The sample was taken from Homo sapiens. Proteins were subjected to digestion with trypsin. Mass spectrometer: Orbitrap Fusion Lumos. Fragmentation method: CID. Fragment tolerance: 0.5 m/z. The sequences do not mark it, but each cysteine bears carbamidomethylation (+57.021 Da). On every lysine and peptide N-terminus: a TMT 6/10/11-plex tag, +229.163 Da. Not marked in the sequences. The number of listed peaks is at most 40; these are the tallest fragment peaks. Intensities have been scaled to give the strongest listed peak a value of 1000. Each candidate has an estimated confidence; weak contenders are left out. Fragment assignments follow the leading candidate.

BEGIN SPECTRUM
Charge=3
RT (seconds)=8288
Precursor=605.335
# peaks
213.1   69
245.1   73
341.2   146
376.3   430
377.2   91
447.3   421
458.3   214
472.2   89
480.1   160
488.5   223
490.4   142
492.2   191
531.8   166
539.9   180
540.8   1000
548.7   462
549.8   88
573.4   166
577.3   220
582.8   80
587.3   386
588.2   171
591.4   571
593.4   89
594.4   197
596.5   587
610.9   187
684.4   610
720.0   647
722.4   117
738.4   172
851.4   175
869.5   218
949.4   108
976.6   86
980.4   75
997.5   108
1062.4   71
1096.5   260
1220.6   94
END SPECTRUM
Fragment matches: 720.0: b11++, 684.4: b10++, 376.3: y1+, 447.3: y2+, 594.4: y3+, 610.9: b9++, 1220.6: b9+, 377.2: y1+ iso1, 976.6: b7+
Proposed sequence: LGLMNFADEFAK
Confidence: fairly high
Mods: only the fixed ones
Calculated mass: 1812.9850 Da
Bonds covered: 4 of 11
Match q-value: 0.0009
From protein: CBY1-interacting BAR domain-containing protein 1 (CIBAR1, A1XBS5)
Order not fixed by the main ion series: L1-A7, D8-E9